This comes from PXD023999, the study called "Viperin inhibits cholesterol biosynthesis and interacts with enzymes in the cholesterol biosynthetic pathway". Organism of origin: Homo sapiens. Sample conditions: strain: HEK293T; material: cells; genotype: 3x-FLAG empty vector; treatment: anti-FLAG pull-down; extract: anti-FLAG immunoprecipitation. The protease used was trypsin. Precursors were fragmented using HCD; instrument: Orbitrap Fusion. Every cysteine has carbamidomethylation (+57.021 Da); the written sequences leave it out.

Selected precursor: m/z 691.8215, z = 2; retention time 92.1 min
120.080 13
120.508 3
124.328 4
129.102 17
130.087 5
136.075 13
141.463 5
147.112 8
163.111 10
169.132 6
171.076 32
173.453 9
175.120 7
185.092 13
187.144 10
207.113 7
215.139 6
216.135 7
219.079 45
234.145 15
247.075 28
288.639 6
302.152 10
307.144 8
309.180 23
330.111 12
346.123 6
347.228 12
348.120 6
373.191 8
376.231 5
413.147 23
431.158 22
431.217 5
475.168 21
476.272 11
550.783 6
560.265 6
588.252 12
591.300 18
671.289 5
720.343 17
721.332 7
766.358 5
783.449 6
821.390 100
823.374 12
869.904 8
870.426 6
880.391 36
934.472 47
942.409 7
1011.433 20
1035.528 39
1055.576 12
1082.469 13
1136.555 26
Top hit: DMTTITEDEISK [confident]
Mods: none
Elemental formula: C56H95N13O25S
Monoisotopic mass: 1381.6283 Da
Precursor error: +0.1 ppm
Intensity explained: 57%
Bond coverage: 10 of 11
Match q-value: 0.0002
From protein: Splicing factor Cactin (CACTIN, Q8WUQ7)
Precursor neutral mass: 1381.628 Da
Interpreted peaks: 821.390 [y7] | 934.472 [y8] | 219.079 [a2] | 1035.528 [y9] | 247.075 [b2] | 1136.555 [y10] | 431.158 [b4-18] | 475.168 [internal TEDE] | 591.300 [y5] | 129.102 [y1-18] | 720.343 [y6] | 234.145 [y2] | 330.111 [b3-18] | 347.228 [y3] | 476.272 [y4] | 187.144 [internal TI-28] | 147.112 [y1] | 216.135 [y2-18] | 560.265 [y10-17^2+] | 346.123 [internal TED] | 348.120 [b3] | 215.139 [internal TI] | 130.087 [y1-17]